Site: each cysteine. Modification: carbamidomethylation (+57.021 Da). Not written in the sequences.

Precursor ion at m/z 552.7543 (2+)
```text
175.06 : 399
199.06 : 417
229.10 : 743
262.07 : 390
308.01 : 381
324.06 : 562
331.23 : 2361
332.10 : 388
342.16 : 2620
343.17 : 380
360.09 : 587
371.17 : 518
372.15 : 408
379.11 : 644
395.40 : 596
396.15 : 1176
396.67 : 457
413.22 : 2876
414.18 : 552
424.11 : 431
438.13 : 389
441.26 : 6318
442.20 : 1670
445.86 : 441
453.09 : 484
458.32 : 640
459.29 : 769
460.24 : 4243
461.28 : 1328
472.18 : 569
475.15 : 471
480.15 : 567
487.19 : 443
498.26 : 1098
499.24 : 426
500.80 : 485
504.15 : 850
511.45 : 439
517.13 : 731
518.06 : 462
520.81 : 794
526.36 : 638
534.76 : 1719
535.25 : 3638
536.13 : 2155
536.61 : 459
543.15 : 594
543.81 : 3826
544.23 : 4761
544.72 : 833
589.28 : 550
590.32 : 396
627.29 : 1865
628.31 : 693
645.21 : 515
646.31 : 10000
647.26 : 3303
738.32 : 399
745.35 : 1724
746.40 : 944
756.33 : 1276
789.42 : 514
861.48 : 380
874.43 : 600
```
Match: ETEVGEEPSK
ID confidence: very strong
Precursor error: -3.8 ppm
Intensity explained: 55%
Bonds covered: 6 of 9
Protein: PPM-type phosphatase domain-containing protein (AB1Y20_010151, A0AB34K2U0)
Location: 13-22
Protein's organism: Prymnesium parvum
Precursor neutral mass: 1103.494 Da
Peaks accounted for: 646.31 [y6], 441.26 [b4-H2O], 544.23 [precursor-H2O++], 460.24 [y4], 647.26 [y6 isotope], 342.16 [b3-H2O], 331.23 [y3], 627.29 [b6-H2O], 745.35 [y7], 461.28 [y4 isotope], 756.33 [b7-H2O], 498.26 [b5-H2O], 746.40 [y7 isotope], 459.29 [b4], 874.43 [y8], 360.09 [b3], 589.28 [y5], 645.21 [b6], 499.24 [b5-H2O isotope]

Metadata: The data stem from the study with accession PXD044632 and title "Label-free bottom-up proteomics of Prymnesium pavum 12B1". The sample under study is from Prymnesium parvum. Recorded for this sample: strain: 12B1; material: lyophilized cell pellet; extract: tryptic peptides (urea/SDS lysate). Proteolytic enzyme: trypsin. The spectra come from Orbitrap Fusion, and fragmentation was by CID. MS2 resolution: low (0.5 m/z tolerance).